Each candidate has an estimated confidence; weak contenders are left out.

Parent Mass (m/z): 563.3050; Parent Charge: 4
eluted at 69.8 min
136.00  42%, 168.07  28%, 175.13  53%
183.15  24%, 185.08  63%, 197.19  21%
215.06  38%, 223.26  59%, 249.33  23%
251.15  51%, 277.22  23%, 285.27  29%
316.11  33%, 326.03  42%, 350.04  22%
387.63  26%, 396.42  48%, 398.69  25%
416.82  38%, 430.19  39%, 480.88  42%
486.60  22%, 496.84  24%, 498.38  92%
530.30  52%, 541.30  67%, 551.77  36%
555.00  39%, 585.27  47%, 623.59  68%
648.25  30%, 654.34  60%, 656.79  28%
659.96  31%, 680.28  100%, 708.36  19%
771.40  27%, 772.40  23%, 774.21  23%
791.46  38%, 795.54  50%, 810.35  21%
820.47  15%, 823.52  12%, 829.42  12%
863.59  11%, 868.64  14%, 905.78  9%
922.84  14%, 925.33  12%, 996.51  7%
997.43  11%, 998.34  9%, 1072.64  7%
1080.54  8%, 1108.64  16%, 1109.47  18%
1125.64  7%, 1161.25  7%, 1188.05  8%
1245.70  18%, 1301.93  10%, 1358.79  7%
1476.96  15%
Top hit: HIVDEHQDRDLPPLSPILR (high)
Modified residues: none
Elemental formula: C99H160N30O30
Calculated monoisotopic mass: 2249.1917 Da
Cleavages seen: 9 of 18
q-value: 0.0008
Source protein: Integrin alpha-9 (itga9, F1Q8T4)
Protein positions: 583-601
Stretches of unproven order: H1-I2, V3-E5, H6-Q7, D8-D10, P13-S15
Explained peaks:
  680.28 b_11++
  498.38 y_4+
  623.59 b_10++
  223.26 a_2+
  175.13 y_1+
  251.15 b_2+
  795.54 y_7+
  585.27 y_5+ or b_15+++
  430.19 b_7++
  350.04 y_6++ or b_3+
  1245.70 b_10+
  925.33 b_16++
  829.42 y_14++
  1358.79 b_11+

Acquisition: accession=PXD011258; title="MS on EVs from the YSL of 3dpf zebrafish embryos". Source organism: Danio rerio. The proteins had been digested by trypsin. Fragmentation by HCD; spectra measured on LTQ Orbitrap. Fragments were measured at unit resolution, so match them within 0.5 m/z.